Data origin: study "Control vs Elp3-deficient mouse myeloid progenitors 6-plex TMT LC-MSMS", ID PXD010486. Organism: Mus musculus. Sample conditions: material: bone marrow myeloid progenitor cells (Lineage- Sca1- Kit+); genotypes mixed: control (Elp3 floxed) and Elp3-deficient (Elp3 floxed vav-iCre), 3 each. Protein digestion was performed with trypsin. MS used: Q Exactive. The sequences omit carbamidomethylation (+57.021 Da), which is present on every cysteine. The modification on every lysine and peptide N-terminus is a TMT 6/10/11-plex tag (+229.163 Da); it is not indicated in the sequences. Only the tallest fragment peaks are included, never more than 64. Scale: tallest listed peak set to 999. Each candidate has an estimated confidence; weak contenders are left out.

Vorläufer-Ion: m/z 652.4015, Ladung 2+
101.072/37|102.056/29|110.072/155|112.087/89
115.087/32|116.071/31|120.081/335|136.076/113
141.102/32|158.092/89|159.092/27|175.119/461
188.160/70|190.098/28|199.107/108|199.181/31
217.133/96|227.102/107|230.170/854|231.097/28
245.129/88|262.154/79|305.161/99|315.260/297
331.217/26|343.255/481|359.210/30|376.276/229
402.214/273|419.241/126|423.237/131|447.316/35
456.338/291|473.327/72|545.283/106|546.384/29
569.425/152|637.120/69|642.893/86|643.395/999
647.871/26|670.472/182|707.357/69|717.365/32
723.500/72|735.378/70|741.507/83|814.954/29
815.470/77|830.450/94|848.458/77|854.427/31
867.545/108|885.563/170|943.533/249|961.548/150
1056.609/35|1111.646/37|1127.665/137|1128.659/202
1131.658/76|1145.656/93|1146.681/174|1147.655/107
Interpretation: unassigned
Observed mass: 1302.788 Da